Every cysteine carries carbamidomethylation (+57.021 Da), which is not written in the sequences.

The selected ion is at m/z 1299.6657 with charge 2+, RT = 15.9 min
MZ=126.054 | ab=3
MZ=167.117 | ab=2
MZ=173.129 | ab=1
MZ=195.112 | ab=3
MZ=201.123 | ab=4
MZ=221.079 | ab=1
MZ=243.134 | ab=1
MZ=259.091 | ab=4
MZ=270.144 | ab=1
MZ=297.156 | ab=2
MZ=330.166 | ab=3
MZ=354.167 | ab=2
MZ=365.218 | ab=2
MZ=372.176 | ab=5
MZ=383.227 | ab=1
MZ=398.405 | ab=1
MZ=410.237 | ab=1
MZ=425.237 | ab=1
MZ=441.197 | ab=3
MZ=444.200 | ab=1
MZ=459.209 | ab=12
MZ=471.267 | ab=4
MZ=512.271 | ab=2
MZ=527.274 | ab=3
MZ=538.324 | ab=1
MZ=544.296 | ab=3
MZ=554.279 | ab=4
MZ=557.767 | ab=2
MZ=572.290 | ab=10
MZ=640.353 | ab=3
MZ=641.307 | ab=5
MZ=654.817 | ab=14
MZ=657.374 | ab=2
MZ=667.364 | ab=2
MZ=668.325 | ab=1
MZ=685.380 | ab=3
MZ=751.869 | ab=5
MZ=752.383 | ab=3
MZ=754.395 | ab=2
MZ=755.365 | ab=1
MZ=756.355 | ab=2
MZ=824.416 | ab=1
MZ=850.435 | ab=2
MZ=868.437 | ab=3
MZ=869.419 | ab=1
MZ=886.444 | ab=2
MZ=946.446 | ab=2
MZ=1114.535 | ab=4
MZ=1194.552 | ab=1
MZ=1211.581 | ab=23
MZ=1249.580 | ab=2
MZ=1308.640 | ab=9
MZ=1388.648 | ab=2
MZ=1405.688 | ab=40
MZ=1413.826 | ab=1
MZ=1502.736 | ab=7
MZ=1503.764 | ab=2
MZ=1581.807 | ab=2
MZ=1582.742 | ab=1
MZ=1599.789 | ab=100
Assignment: SLEEILNSIPPPPPPAMTNEAGAPR
Posterior probability: 99%
Alternative assignments: none
PTMs: none; Theoretical neutral mass: 2597.3159 Da; Cleavages seen: 14 of 24; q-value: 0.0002; Observed mass: 2597.317 Da
What each peak is: 1599.789 y16, 1405.688 y14, 1211.581 y12, 654.817 y13 2+, 459.209 b4, 572.290 b5, 1308.640 y13, 1502.736 y15, 751.869 y15 2+, 372.176 LEE internal, 259.091 EE internal, 471.267 y5, 554.279 b5-H2O, 201.123 b2, 1114.535 y11, 441.197 b4-H2O, 330.166 b3, 195.112 PP internal, 544.296 a5, 685.380 b6, 868.437 b8-H2O, 297.156 AGAP internal, 667.364 b6-H2O, 946.446 y9, 1388.648 y14-NH3, 167.117 PP-CO internal, 354.167 LEE-H2O internal, 886.444 b8, 1581.807 y16-H2O, 1582.742 y16-NH3, 1194.552 y12-NH3, 243.134 LE internal, 869.419 b8-NH3, 173.129 a2

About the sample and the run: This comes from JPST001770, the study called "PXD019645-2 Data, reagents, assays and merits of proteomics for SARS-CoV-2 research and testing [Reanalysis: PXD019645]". The sample was digested using trypsin. Source instrument: Orbitrap Fusion Lumos.